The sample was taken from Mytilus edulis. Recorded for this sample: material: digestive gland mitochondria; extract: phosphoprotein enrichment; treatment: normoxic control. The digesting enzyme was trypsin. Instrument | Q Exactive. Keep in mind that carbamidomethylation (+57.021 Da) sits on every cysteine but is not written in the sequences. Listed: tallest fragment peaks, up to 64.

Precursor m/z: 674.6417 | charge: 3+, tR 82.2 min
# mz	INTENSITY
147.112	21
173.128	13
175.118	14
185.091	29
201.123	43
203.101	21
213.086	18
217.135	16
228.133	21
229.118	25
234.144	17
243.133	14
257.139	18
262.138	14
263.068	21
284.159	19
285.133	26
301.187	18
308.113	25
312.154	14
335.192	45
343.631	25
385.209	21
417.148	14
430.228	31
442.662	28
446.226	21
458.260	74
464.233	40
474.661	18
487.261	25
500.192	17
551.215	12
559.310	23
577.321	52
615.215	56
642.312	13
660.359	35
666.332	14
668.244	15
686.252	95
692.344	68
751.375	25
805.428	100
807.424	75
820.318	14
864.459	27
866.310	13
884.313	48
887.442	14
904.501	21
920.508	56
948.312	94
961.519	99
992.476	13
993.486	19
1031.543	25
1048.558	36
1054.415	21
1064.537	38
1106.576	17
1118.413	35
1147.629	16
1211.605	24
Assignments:
m/z 805.43: y7
m/z 961.52: y9
m/z 686.25: b6
m/z 948.31: b8
m/z 692.34: y6
m/z 615.22: b5
m/z 577.32: y5
m/z 884.31: b8-CH4SO
m/z 335.19: y3
m/z 201.12: DL-CO internal
m/z 464.23: y4
m/z 1118.41: b10
m/z 308.11: b5++
m/z 229.12: DL internal
m/z 343.63: b6++
m/z 559.31: y5-H2O
m/z 147.11: y1
m/z 446.23: y4-H2O
m/z 263.07: M(+15.99)D internal
m/z 385.21: DLGV internal
m/z 904.50: y8
m/z 474.66: b8++
m/z 234.14: y2
m/z 500.19: b4
m/z 668.24: b6-H2O
m/z 417.15: b7++
m/z 243.13: IE internal
m/z 551.22: b5-CH4SO
Best hit: HTNM(+15.99)DAM(+15.99)DLGVLDIETSK (secure)
Theoretical neutral mass: 2020.9082 Da
Precursor mass error: -2.4 ppm
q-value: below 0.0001
Protein match: DUOX (MEDL_49121, A0A8S3TS27)
Residues whose order the peaks leave open: H1-M4